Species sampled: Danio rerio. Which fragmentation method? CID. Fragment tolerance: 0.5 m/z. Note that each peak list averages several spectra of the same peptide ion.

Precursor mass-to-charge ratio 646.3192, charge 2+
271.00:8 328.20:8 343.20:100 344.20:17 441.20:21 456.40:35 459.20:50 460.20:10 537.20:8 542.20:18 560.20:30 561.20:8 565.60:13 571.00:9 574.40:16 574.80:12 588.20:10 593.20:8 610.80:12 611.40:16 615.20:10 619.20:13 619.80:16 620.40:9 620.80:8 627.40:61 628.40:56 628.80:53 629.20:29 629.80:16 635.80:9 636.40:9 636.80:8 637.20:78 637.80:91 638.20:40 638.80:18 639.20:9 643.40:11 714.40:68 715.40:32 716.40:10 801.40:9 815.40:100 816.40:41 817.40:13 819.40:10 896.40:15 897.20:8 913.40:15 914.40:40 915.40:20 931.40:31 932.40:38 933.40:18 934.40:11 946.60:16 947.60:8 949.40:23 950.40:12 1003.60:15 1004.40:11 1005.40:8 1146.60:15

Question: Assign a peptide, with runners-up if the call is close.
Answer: GSGSGMTSGNLPVK (prob. 0.99)

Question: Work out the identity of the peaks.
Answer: [(815.40, "y8+"), (343.20, "y3+"), (637.20, "prec-H2O++"), (714.40, "y7+"), (627.40, "y6+"), (459.20, "b6-H2O+"), (816.40, "y8+ isotope"), (932.40, "b11-NH3+"), (456.40, "y4+"), (715.40, "y7+ isotope"), (931.40, "b11-H2O+"), (560.20, "b7-H2O+"), (949.40, "b11+"), (933.40, "b11-NH3+ isotope"), (946.60, "y9+"), (574.40, "y12++"), (1003.60, "y10+"), (950.40, "b11+ isotope"), (1004.40, "y10+ isotope"), (460.20, "b6-H2O+ isotope"), (328.20, "b5-H2O+"), (947.60, "y9+ isotope"), (271.00, "b4-H2O+")]